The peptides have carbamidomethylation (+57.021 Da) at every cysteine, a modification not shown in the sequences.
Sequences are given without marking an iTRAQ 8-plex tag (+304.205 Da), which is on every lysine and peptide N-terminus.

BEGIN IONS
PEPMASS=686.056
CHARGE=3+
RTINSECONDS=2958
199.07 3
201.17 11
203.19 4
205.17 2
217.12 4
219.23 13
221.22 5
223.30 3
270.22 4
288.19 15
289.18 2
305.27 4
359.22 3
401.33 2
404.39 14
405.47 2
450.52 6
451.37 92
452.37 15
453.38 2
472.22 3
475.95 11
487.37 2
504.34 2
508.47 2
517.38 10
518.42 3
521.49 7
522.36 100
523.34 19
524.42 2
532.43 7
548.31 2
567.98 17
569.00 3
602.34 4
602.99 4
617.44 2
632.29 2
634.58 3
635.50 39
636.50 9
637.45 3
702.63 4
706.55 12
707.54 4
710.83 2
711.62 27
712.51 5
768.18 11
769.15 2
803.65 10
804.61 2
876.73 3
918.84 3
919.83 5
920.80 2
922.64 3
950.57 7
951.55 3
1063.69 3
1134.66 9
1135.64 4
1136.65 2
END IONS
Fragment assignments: y1 +K at 451.37, y2 +A at 522.36, y3 +L at 635.50, y4 +A at 706.55, y6 +SE at 922.64, b1 +V at 404.39, b2 +L at 517.38, b6 at 950.57, b6++ at 475.95, b7 +L at 1063.69, b7++ at 532.43, b8 +A at 1134.66, b8++ at 567.98, b11++ +SEA at 711.62, b12++ +L at 768.18, y3-H2O at 617.44, b9-H2O++ at 602.34, b13++ or b5 at 803.65, b1 isotope at 405.47, y1 isotope at 452.37, b2 isotope at 518.42, y2 isotope at 523.34, y3 isotope at 636.50, y4 isotope at 707.54, b6 isotope at 951.55, b8 isotope at 1135.64
Assignment: VLN[+0.9840]GNM[+15.9949]LASEALAK (confidence 90%)
Molecular formula: C75[13C]14H154N22[15N]2O28S
Explained intensity: 75%
Cleavages seen: 9 of 13
Protein match: inositol-1,4-bisphosphate 1-phosphatase (Inpp1, A0ABK0LV86)
Residues whose order the peaks leave open: N3-M6, S9-E10

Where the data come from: Sample origin: Rattus rattus. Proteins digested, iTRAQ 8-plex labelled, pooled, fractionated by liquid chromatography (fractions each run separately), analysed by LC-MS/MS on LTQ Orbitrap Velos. Conditions of this sample: material: INS-1E insulinoma cells; strain: INS-1E. The protease used was trypsin. Mass spectrometer LTQ Orbitrap Velos, fragmentation CID. The fragment scans are low resolution (about ±0.5 m/z).